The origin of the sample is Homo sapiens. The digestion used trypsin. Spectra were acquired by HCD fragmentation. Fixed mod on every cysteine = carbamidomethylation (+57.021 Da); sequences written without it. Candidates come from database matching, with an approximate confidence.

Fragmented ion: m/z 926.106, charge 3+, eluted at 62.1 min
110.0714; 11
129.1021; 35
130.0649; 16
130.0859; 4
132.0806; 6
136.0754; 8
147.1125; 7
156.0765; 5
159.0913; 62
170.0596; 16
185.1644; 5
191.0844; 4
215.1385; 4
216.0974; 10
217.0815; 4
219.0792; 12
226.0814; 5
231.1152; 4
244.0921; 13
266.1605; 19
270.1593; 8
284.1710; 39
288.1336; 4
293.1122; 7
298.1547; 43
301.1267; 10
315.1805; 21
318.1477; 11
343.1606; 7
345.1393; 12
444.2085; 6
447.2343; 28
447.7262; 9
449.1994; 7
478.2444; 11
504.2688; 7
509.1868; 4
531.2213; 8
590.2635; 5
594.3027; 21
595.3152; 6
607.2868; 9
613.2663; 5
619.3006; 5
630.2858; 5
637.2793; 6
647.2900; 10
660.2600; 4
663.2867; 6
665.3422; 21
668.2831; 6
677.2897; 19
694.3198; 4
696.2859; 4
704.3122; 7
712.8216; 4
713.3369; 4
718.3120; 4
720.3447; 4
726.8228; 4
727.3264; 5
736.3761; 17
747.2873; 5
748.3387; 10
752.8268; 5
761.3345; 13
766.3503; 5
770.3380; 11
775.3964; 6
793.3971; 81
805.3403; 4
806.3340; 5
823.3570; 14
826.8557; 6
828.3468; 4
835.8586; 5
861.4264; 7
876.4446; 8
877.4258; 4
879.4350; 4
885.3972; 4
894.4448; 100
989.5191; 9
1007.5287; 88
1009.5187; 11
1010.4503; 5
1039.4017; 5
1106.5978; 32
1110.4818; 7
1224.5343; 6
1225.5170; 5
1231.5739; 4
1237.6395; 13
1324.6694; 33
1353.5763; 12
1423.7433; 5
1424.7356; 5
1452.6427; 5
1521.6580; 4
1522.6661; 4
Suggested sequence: WKYESEWTNEVSMVLTGAAFYHK
P(correct): 99%
Mods: none
Elemental formula: C129H182N30O37S
Matched intensity: 83%
Bond coverage: 20 of 22
Interpreted peaks: y8 (894.44), y9 (1007.53), y7 (793.40), immonium W (159.09), b2-NH3 (298.15), y2 (284.17), y1-H2O (129.10), y12 (1324.67), y10 (1106.60), y3 (447.23), y5 (665.34), y4 (594.30), b2 (315.18), y2-H2O (266.16), b10++ (677.29), y6 (736.38), b6 (823.36), int. NE (244.09), b12-H2O++ (761.33), y11 (1237.64), int. SM (219.08), int. TNE (345.14), b10 (1353.58), b12++ (770.34), b3 (478.24), int. VSM (318.15), immonium H (110.07), int. YH (301.13), int. TN (216.10), y9-H2O (989.52), y8++ (447.73), b4 (607.29), immonium Y (136.08), int. EWTN (531.22), b8 (1110.48), int. NEV (343.16), y1 (147.11), int. YE (293.11), y9++ (504.27), b10-H2O++ (668.28), b9 (1224.53), int. TNEV (444.21), b13-H2O++ (826.86), y13 isotope (1424.74), b11 (1452.64), b13++ (835.86), b4-NH3 (590.26), y13 (1423.74), int. NE-H2O (226.08), b11++ isotope (727.33), b6-NH3 (806.33), b3-NH3++ (231.12), int. WT (288.13), int. LT (215.14), int. SM-CO (191.08), b11++ (726.82), b5 (694.32), y8-NH3 (877.43), int. ES (217.08), b12-H2O isotope (1522.67), b12-H2O (1521.66), int. YESE (509.19), y1-NH3 (130.09), y21++ (1231.57), b11-NH3++ (718.31), b14++ (885.40)